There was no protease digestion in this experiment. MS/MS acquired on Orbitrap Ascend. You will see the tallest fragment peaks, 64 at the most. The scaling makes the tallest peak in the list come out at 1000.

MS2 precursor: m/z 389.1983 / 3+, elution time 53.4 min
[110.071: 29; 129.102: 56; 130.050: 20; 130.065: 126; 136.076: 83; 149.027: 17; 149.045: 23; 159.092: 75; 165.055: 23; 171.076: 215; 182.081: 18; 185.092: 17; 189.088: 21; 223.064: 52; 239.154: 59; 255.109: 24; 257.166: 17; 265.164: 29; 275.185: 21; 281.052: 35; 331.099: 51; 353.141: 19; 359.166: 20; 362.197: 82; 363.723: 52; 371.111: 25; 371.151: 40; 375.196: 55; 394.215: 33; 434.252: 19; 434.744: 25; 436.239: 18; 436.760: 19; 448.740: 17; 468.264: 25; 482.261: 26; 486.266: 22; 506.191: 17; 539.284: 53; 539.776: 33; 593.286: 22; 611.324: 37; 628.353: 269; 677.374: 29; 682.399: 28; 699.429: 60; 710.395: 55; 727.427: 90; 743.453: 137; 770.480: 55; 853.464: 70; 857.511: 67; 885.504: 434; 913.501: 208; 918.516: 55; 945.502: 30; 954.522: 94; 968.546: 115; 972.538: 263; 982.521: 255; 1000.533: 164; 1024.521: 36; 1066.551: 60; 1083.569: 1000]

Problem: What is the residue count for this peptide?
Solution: Its length is 9 residues.

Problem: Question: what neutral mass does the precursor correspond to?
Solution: By the relation M = (m/z − 1.00728) × 3, M is 1164.573 Da.

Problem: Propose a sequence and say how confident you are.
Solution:
- DRSLRVWSM(+15.99) (confidence 99%)

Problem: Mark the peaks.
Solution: [(159.092, "Imm-W"), (189.088, "y2-CH4SO"), (255.109, "b2-NH3"), (359.166, "b3"), (448.740, "b7-NH3++"), (611.324, "b5-NH3"), (628.353, "b5"), (699.429, "a6"), (710.395, "b6-NH3"), (727.427, "b6"), (885.504, "a7"), (913.501, "b7"), (972.538, "a8"), (982.521, "b8-H2O"), (1000.533, "b8")]

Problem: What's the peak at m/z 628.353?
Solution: The ion b5 accounts for m/z 628.353: the first 5 residues (DRSLR), charge 1+.

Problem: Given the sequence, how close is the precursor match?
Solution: From the calculated m/z, 389.1976, an error of +1.8 ppm follows.

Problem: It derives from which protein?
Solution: E3 ubiquitin-protein ligase TRAF7 (TRAF7, Q6Q0C0), residues 622 to 630.

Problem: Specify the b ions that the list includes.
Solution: b3, b5, b6, b7 and b8.